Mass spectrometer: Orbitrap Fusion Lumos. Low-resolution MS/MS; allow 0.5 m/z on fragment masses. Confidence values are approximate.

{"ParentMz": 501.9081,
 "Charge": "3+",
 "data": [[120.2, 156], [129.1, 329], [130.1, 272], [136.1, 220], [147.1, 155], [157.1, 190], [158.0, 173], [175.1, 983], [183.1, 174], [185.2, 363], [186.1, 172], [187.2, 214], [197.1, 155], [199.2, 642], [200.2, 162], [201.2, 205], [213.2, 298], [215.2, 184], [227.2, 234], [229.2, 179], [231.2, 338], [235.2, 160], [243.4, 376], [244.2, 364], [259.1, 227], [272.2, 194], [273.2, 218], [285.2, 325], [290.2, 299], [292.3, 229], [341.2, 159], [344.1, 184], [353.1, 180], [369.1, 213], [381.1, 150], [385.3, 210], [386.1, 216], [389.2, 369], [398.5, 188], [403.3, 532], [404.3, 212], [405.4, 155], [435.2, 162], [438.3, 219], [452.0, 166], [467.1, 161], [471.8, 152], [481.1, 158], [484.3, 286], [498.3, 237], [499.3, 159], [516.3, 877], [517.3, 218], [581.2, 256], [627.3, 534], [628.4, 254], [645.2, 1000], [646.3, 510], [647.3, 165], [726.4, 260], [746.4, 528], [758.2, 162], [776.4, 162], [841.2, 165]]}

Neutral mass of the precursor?
The calculation (m/z − 1.00728) × 3 returns 1502.702 Da.

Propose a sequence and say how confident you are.
- HM[Oxidation]SGSELTELLDR | almost certain, 99%

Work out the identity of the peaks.
- y1-H2O, 157.1
- y1, 175.1
- b4^2+, 215.2
- y2-H2O, 272.2
- b2, 285.2
- y2, 290.2
- y3, 403.3
- y4, 516.3
- y4 M+1, 517.3
- b6 or y5, 645.2
- y6, 746.4
- b7, 758.2

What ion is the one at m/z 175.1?
Assignment for m/z 175.1: y1, i.e. the last residue (R), charge 1+.

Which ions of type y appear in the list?
y1, y2, y3, y4 and y6.

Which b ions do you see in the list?
b2, b4 and b7.